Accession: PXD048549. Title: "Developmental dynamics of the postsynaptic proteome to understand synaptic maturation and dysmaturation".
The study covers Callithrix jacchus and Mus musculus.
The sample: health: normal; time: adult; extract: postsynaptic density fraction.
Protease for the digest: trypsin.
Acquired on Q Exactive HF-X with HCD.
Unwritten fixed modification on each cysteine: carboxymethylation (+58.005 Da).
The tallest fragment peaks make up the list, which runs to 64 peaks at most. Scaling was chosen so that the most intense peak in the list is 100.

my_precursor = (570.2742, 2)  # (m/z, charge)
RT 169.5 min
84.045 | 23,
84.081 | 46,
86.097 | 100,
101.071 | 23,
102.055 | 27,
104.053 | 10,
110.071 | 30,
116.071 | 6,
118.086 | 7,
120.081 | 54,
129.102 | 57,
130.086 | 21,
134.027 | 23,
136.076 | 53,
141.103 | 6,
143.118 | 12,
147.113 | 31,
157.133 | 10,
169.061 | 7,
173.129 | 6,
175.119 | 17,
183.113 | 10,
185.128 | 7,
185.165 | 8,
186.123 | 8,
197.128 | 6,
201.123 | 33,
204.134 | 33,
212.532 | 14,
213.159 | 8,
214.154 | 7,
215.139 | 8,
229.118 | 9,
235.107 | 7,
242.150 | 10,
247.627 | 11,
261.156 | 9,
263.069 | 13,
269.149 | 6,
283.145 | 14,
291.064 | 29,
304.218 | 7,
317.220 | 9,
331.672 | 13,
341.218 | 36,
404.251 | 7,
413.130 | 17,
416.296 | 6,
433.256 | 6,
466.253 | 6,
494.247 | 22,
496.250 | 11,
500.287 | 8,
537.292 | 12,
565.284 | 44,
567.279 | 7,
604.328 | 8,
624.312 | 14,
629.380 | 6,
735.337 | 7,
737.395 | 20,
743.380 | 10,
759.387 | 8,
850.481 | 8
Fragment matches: {"y1 +K": 147.113, "y2 +G": 204.134, "y7": 735.337, "y1-H2O": 129.102, "y1-NH3": 130.086, "y2-H2O": 186.123, "a2": 143.118, "K-NH3 immonium": 84.081, "L/I immonium": 86.097, "Y immonium": 136.076}
Best match: GIYAVGDVCGK
Probability correct: 75%
Not ruled out: anything else, probability 25%
Precursor neutral mass: 1138.534 Da